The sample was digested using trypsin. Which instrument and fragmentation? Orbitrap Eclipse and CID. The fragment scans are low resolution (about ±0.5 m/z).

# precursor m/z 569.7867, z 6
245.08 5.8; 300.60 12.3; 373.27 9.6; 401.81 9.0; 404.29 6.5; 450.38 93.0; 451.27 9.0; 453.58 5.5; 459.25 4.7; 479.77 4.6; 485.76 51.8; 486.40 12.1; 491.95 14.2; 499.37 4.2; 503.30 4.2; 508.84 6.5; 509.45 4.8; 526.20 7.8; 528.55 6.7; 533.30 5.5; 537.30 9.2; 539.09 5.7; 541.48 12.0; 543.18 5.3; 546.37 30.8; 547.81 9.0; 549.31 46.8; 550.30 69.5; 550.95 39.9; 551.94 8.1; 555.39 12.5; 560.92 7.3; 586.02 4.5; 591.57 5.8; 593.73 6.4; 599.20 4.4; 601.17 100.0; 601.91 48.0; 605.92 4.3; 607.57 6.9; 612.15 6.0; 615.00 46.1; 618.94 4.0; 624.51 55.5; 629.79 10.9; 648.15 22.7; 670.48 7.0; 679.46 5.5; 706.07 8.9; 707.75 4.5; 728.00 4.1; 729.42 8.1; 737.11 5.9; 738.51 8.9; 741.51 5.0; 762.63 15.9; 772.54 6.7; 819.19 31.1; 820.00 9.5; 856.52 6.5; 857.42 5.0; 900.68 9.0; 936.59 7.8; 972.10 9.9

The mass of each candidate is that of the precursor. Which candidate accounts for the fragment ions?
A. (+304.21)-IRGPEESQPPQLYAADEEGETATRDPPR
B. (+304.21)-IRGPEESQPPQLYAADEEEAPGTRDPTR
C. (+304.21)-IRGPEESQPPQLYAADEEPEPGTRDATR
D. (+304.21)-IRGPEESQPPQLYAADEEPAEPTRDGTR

Option B. Matched b and y ions: 19 for A, 24 for B, 18 for C and 19 for D.

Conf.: 0.99
Peak assignments: y_3 at 373.27, y_7 2+ at 401.81, y_8 2+ at 450.38, y_9 2+ at 485.76, y_10 2+ at 550.30, y_11 2+ at 615.00, y_14 2+ at 772.54, y_19 3+ at 706.07, y_20 3+ at 738.51, b_7 2+ at 537.30, b_8 2+ at 601.17, b_11 2+ at 762.63, b_12 2+ at 819.19, b_13 2+ at 900.68, a_2 at 546.37